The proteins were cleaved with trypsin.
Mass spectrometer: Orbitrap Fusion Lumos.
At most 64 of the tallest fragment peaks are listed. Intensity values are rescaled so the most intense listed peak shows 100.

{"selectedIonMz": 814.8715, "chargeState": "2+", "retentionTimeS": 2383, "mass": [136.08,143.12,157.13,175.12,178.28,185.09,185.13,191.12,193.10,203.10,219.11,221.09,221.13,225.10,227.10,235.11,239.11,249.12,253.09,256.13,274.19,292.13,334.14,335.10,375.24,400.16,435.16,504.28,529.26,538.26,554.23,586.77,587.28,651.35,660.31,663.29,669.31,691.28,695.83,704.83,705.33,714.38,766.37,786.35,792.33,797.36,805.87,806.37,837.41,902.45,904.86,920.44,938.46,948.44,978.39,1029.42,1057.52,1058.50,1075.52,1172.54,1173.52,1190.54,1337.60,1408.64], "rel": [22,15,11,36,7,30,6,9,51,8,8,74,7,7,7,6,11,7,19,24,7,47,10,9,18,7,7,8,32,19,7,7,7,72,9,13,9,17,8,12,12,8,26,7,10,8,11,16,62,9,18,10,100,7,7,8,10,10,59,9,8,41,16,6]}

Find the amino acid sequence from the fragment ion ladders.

The precursor sits at m/z 814.8715 with charge 2+, so the neutral mass is 1627.728 Da.

Start at 19.018 (water plus a proton) and follow the y series from the C-terminus:
y1 175.12: +156.10 = R
y2 274.19: +99.07 = V
y3 375.24: +101.05 = T
y4 504.28: +129.04 = E
y5 651.35: +147.07 = F
y6 766.37: +115.02 = D
y7 837.41: +71.04 = A
y8 938.46: +101.05 = T
y9 1075.52: +137.06 = H
y10 1190.54: +115.02 = maybe D
y11 1337.60: +147.06 = F
y12 1408.64: +71.04 = A
Beyond the last y ion, up to the whole peptide (MH+): 220.10 = a gap, perhaps G + Y

b series, N-terminal residue first, counted from a proton (1.007):
b2 221.09: +220.08 = a gap, perhaps G + Y
b3 292.13: +71.04 = A
b? 691.28: +399.15 = a gap (residues unknown)
b? 792.33: +101.05 = T
b? 978.39: +186.06 = a gap, perhaps W, or A + D, or E + G

Sequence with mass gaps: (220.08 Da)AF(115.02 Da)HTADFETVR.

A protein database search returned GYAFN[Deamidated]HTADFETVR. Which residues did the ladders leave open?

220.08 = GY (calculated 220.085)
115.02 = N[Deamidated] (calculated 115.027)
Peptide mass: 1627.727 Da (calculated).

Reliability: 99%
Ions assigned: {"y8": 938.46, "b2": 221.09, "y5": 651.35, "y7": 837.41, "y9": 1075.52, "a2": 193.10, "b3": 292.13, "y10": 1190.54, "y1": 175.12, "y9-H2O^2": 529.26, "y6": 766.37, "Y immonium": 136.08, "int N[Deamidated]H": 253.09, "y9^2": 538.26, "y3": 375.24, "b6": 691.28, "y11": 1337.60, "precursor-H2O^2 M+1": 806.37, "a6": 663.29, "y12^2 M+1": 705.33, "y12^2": 704.83, "precursor-H2O^2": 805.87, "int HT": 239.11, "y9-NH3": 1058.50, "y9-H2O": 1057.52, "int AFN[Deamidated]": 334.14, "b7": 792.33, "y8-H2O": 920.44, "y11-H2O^2": 660.31, "y10-H2O": 1172.54, "y11^2": 669.31, "int AF-CO": 191.12, "y10-NH3": 1173.52, "y12-H2O^2": 695.83, "int AF": 219.11, "y4": 504.28, "y2": 274.19, "int FN[Deamidated]H": 400.16, "y10-H2O^2 M+1": 587.28, "y10-H2O^2": 586.77, "b9": 978.39, "int N[Deamidated]H-CO": 225.10, "y13^2": 786.35, "int YA": 235.11, "y12": 1408.64}